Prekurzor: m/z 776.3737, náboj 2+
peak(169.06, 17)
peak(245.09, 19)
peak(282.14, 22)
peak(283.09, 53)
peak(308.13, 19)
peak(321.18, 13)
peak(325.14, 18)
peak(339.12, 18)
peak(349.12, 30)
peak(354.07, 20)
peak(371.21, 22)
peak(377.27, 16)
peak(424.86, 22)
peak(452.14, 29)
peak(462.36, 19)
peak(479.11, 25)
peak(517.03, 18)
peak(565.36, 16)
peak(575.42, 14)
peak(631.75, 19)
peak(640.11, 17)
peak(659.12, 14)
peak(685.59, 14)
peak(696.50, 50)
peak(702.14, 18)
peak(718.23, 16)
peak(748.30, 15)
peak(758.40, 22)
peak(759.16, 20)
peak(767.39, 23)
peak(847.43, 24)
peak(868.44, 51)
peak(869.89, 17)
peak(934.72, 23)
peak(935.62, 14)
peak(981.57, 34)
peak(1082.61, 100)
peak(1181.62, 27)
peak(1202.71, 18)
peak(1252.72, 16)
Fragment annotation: 169.06 -> b2-NH3, 282.14 -> b3-H2O, 283.09 -> b3-NH3, 354.07 -> b4-NH3, 371.21 -> b4, 696.50 -> y5, 767.39 -> prec-H2O^2, 868.44 -> y7, 981.57 -> y8, 1082.61 -> y9, 1181.62 -> y10, 1252.72 -> y11
Interpretation: QGNAVTLGDYYQGR(+10) (0.90)
Modifications: a heavy SILAC label on R14; Elemental formula: C60[13C]6H100N16[15N]4O23; Calculated monoisotopic mass: 1550.7353 Da; Intensity explained: 45%; Protein: Lipolysis-stimulated lipoprotein receptor (LSR, Q86X29); Residues: 180-193; Taxon: Homo sapiens; Observed mass: 1550.733 Da; Order not fixed by the main ion series: Q1-N3, G8-D9, Y10-R14

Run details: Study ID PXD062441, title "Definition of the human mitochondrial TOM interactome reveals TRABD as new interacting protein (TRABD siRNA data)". Source species: Homo sapiens. Recorded for this sample: strain: HEK293 Flp-In T-REx; material: whole cell lysate; medium: SILAC DMEM high glucose with 10% dialyzed FBS; time: 72 h after siRNA transfection; silac mix: TRABD siRNA versus non-targeting siRNA. The peptides come from proteins digested with trypsin. How were the spectra acquired? On Orbitrap Ascend, using HCD. Fragments were measured at unit resolution, so match them within 0.5 m/z.